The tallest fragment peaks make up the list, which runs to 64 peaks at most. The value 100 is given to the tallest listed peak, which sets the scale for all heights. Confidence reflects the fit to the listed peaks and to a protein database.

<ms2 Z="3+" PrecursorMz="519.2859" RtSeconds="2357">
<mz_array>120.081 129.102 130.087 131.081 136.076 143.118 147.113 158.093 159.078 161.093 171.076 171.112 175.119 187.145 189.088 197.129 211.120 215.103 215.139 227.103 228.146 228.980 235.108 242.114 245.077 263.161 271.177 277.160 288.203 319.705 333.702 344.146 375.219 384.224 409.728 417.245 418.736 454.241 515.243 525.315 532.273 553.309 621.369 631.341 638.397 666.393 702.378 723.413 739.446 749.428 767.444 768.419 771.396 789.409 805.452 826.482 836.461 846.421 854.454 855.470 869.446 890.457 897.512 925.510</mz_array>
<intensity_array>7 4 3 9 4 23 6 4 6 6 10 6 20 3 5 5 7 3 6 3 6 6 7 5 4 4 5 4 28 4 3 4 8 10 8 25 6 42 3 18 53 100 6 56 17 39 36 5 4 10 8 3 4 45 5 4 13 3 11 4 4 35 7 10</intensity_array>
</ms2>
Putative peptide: ARPEVITSAVDEIR
Reliability: confident
Close rivals: none close
Precursor error: -0.4 ppm; Intensity explained: 88%; Backbone bonds with an ion: 11 of 13; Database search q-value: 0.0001; Order not shown by the fragments: A1-R2, P3-E4
Peaks accounted for:
b5: 553.309
y5: 631.341
y4: 532.273
y7: 789.409
b4: 454.241
b6: 666.393
y6: 702.378
y8: 890.457
y2: 288.203
y3: 417.245
AV-CO internal: 143.118
y1: 175.119
a5: 525.315
a6: 638.397
b8-H2O: 836.461
b7-H2O: 749.428
TS-H2O internal: 171.076
b9: 925.510
b7++: 384.224
SA-CO internal: 131.081
b7-H2O++: 375.219
b7: 767.444
a9: 897.512
b2-NH3: 211.120
b2: 228.146
AV internal: 171.112
IT internal: 215.139
TS-CO internal: 161.093
SA internal: 159.078
b8-H2O++: 418.736
IT-H2O internal: 197.129
y2-NH3: 271.177
TS internal: 189.088
DE internal: 245.077
y7-H2O: 771.396
b5++: 277.160
y1-NH3: 158.093
a7: 739.446
VDE internal: 344.146
IT-CO internal: 187.145
b6++: 333.702
PE internal: 227.103
VD internal: 215.103
y4-NH3: 515.243

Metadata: Experimental condition: organism: Metallosphaera javensis; material: whole cells; treatment: none (host monoculture). Digestion of the proteins employed trypsin. Setup: Orbitrap Exploris 480, HCD.